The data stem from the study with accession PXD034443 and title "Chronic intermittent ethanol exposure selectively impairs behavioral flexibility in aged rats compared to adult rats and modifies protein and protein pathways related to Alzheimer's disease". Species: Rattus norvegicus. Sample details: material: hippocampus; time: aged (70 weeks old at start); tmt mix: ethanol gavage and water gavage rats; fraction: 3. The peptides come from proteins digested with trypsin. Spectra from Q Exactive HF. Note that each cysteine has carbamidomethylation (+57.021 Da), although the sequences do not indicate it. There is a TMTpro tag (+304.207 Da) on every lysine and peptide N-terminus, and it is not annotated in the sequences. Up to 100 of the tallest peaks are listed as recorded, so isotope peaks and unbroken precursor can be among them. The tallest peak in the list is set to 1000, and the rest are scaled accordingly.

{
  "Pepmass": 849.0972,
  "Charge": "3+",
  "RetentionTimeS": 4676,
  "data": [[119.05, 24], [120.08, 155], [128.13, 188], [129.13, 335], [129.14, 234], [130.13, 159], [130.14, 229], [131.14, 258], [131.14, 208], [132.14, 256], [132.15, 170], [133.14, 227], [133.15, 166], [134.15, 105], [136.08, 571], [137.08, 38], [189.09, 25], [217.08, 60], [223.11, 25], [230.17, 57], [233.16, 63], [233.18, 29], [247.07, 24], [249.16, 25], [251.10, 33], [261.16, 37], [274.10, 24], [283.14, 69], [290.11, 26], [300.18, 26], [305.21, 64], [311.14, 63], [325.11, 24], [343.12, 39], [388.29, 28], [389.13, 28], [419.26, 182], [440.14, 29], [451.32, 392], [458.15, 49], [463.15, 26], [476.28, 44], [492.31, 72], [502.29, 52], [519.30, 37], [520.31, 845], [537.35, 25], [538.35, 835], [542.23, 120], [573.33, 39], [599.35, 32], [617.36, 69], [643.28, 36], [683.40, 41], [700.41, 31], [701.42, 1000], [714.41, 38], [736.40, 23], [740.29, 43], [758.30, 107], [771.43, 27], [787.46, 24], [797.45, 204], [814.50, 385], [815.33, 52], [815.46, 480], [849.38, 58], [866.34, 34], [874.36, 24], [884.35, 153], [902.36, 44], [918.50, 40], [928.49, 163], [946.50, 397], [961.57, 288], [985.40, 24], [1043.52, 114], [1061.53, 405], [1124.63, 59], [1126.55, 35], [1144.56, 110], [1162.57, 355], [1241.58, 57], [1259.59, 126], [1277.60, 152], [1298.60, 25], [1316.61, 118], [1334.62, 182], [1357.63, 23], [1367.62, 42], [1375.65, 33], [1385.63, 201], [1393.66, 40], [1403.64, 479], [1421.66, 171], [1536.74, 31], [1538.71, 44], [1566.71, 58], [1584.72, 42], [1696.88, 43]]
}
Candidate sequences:
1. NTPPTMDTDGSYFLYSK	almost certain
Precursor error: -0.2 ppm
Explained intensity: 88%
Bonds covered: 16 of 16
Measured neutral mass: 2544.270 Da
Order not shown by the fragments: none
Annotated peaks:
120.08,immonium F
128.13,reporter
129.13,reporter
129.14,reporter
130.13,reporter
130.14,reporter
131.14,reporter
131.14,reporter
132.14,reporter
132.15,reporter
133.14,reporter
133.15,reporter
134.15,reporter
136.08,immonium Y
137.08,immonium Y iso1
189.09,DT-28 internal
217.08,DT internal
223.11,SY-28 internal
233.16,FL-28 internal
247.07,MD internal
251.10,SY internal
261.16,FL internal
274.10,TDG internal
283.14,YF-28 internal
305.21,intact tag
311.14,YF internal
389.13,DTDG internal
419.26,b1
451.32,y1
463.15,MDTD internal
492.31,a2
502.29,b2-18
520.31,b2
538.35,y2
542.23,PPTMD internal
599.35,b3-18
617.36,b3
643.28,PPTMDT internal
683.40,y3-18
701.42,y3
714.41,b4
787.46,a5
797.45,b5-18
814.50,y4
815.46,b5
918.50,a6
928.49,b6-18
946.50,b6
961.57,y5
1043.52,b7-18
1061.53,b7
1124.63,y6
1144.56,b8-18
1162.57,b8
1259.59,b9-18
1277.60,b9
1316.61,b10-18
1334.62,b10
1393.66,a11
1403.64,b11-18
1421.66,b11
1566.71,b12-18
1584.72,b12